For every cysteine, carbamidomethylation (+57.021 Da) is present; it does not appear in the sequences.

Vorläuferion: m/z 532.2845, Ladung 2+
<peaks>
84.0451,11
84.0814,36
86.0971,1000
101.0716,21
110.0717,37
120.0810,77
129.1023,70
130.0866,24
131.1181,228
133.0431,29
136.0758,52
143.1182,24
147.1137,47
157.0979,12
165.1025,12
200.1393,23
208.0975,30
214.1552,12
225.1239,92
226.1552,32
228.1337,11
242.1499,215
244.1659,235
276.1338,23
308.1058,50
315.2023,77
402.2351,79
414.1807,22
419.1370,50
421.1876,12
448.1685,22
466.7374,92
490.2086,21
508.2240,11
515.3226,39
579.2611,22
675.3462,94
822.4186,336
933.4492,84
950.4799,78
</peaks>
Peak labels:
  84.0451 imm Q-NH3
  84.0814 imm K-NH3
  86.0971 imm L/I
  101.0716 imm Q
  120.0810 imm F
  129.1023 y1-H2O+
  130.0866 y1-NH3+
  133.0431 imm C(cam)
  147.1137 y1+
  214.1552 a2+
  225.1239 b2-NH3+
  226.1552 y2-H2O+
  242.1499 b2+
  244.1659 y2+
  276.1338 internal-QF
  308.1058 internal-FC
  315.2023 y3+
  402.2351 y4+
  421.1876 internal-FCL
  466.7374 y8-H2O++
  508.2240 internal-FCLS
  515.3226 y5+
  675.3462 y6+
  822.4186 y7+
  933.4492 y8-NH3+
  950.4799 y8+
Sequence: IQFCLSAPK
Match probability: 99%
Mods: only the fixed ones | Molecular formula: C48H78N12O13S | Error: +1.2 ppm | Backbone bonds with an ion: 8 of 8 | Residues whose order the peaks leave open: none

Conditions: The biological source of the sample is Homo sapiens. The sample: run type: fraction series; strain: Hep3B; material: cells; health: hepatocellular carcinoma; method: Q Exactive, data-dependent LC-MS/MS; fraction: fraction 13. Fragmentation was carried out by HCD.